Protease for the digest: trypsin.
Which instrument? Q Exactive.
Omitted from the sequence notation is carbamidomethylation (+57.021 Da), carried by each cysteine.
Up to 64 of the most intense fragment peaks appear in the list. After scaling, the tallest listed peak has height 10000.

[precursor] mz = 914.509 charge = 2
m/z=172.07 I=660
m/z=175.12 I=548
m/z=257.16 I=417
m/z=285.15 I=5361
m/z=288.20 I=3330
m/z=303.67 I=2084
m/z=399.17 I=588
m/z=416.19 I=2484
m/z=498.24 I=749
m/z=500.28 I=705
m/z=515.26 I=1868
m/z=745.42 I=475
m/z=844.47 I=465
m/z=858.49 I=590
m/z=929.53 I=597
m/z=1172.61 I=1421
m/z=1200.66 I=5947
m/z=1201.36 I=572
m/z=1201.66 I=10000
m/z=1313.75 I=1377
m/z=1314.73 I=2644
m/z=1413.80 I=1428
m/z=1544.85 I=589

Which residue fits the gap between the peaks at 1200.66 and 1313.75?
Observed difference: 113.09. Matching residue: leucine or isoleucine (L/I). Residue mass: 113.08.

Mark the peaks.
175.12: y1 +R
288.20: y2 +L
500.28: y4 +PD
1200.66: y10
1313.75: y11 +I
172.07: b2 +NG
285.15: b3 +L
416.19: b4 +M
515.26: b5 +V
399.17: b4-NH3
498.24: b5-NH3
257.16: a3

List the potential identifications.
NGLMVIPLFETIPDLR
Certainty: very strong
Lower-ranked matches: -

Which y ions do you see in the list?
y1, y2, y4, y10 and y11.